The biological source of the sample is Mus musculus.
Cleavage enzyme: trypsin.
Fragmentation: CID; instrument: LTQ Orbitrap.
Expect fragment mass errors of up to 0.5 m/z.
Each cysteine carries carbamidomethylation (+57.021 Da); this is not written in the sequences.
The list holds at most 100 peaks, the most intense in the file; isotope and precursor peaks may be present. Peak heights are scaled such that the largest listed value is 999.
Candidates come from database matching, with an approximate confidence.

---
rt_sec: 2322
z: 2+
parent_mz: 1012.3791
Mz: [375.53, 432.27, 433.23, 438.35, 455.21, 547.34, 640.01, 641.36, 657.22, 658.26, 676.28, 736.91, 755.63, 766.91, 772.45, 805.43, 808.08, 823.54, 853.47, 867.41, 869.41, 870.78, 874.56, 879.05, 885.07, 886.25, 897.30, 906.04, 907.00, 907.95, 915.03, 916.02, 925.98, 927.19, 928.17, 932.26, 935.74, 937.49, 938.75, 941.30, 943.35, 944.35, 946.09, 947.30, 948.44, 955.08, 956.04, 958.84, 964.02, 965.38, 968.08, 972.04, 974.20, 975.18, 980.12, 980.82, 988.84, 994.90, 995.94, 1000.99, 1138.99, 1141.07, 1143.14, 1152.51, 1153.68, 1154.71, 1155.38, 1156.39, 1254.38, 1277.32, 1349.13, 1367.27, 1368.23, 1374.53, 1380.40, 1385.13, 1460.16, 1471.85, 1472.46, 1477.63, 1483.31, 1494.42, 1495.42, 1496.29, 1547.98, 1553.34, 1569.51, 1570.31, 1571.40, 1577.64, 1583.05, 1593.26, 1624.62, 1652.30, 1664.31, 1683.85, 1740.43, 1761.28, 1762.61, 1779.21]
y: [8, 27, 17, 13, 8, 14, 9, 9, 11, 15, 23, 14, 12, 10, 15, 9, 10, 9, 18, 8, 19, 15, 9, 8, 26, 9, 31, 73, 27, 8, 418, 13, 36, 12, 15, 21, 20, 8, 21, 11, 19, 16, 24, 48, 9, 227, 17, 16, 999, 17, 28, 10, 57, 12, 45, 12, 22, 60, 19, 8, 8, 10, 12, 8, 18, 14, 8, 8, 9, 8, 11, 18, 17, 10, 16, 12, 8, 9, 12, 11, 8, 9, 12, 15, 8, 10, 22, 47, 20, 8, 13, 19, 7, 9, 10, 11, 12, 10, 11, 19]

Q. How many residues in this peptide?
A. It has 18 residues.

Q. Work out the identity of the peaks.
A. y4 (432.27); y6 (676.28); y13 (1569.51)

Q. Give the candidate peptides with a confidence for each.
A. LGNGISDDLS(ph)S(ph)EEDGEAR
Est. probability: 0.90
Other contenders: LGNGIS(ph)DDLSS(ph)EEDGEAR (prob. 0.05)

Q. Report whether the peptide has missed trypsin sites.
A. No site was missed.

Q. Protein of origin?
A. Protein PHTF1 (Phtf1, Q9QZ09), residues 267 to 284.

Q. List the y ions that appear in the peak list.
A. y4, y6 and y13.

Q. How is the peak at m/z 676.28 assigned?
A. It is y6 at m/z 676.28: the last 6 residues (EDGEAR), charge 1+.